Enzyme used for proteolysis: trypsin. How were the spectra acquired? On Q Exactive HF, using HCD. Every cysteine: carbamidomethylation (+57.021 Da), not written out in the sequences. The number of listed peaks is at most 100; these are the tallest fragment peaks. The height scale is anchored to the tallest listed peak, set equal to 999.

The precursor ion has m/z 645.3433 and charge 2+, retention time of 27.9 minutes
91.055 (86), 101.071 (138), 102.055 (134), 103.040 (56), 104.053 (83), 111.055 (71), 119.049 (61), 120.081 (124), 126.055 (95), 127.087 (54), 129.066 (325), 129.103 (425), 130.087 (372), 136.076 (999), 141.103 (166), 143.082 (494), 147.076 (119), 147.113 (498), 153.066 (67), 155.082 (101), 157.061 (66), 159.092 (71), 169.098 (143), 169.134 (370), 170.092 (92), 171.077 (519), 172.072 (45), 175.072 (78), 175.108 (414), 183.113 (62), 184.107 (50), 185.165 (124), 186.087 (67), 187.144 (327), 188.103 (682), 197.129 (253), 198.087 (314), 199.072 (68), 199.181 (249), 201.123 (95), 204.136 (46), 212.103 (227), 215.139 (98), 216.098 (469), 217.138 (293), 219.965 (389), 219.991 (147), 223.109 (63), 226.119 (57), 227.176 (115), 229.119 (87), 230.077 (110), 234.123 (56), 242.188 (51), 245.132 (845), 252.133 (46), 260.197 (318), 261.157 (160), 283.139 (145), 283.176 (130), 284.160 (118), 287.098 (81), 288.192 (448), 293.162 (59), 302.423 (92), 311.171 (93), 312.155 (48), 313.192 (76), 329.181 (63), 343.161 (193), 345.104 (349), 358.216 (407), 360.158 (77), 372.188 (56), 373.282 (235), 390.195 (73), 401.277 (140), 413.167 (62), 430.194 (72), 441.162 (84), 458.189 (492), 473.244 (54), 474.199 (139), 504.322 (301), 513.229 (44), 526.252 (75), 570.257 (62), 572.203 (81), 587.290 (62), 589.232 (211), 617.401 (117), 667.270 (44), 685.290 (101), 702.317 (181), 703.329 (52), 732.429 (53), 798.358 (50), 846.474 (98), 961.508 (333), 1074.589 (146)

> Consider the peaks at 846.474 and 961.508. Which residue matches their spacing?
The peaks are 115.034 apart, matching aspartate (D) with residue mass 115.027.

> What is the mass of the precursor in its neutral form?
M = (m/z − 1.00728) × 2 = 1288.672 Da.

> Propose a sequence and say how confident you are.
NTLDNDIMLIK (firm)

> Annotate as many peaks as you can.
imm(M) 104.053; y(1)-18 129.103; y(1)-17 130.087; y(1) 147.113; a(2) 188.103; b(2)-18 198.087; b(2)-17 199.072; b(2) 216.098; y(2)-18 242.188; y(2) 260.197; b(3)-18 311.171; b(3)-17 312.155; b(3) 329.181; LDN internal 343.161; DND internal 345.104; IML internal 358.216; DIM internal 360.158; y(3) 373.282; LDND internal 458.189; DIML internal 473.244; NDIM internal 474.199; y(4) 504.322; y(5) 617.401; y(6) 732.429; y(7) 846.474; y(8) 961.508; y(9) 1074.589

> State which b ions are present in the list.
b2 and b3.